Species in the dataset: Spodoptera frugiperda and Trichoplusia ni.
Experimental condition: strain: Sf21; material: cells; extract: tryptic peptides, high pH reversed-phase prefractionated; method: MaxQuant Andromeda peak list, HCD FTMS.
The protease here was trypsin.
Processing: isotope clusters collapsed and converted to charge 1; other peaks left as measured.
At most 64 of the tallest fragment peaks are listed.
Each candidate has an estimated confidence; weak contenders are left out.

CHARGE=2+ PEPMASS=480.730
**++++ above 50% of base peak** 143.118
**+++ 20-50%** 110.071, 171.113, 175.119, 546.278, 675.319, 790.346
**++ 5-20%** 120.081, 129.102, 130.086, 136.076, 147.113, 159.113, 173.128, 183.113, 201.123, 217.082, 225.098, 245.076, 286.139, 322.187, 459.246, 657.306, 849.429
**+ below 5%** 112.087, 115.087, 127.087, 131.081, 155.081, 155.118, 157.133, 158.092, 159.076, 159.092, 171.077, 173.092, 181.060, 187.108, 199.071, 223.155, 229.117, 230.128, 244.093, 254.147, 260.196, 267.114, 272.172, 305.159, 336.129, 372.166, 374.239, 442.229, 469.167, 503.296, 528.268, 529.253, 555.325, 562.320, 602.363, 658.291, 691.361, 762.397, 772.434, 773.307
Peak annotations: y1 +R = 175.119; y2 +F = 322.187; y3 +H = 459.246; y4 +S = 546.278; y5 +E = 675.319; y6 +D = 790.346; b2 +GL = 171.113; b3 +D = 286.139; y1-NH3 = 158.092; y2-NH3 = 305.159; y4-H2O = 528.268; y4-NH3 = 529.253; y5-H2O = 657.306; y5-NH3 = 658.291; a2 = 143.118; int. ES-H2O = 199.071; int. LD-CO = 201.123; int. ES = 217.082; int. SH = 225.098; int. LD = 229.117; int. DE = 245.076; int. SHF = 372.166; int. DESH = 469.167; H immonium = 110.071; R-NH3 immonium = 112.087; F immonium = 120.081
Peptide: GLDESHFR [99%]
Formula: C41H61N13O14
Calculated mass: 959.4461 Da
Share of listed intensity explained: 70%
Cleavages seen: 6 of 7
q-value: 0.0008
Order not fixed by the main ion series: G1-L2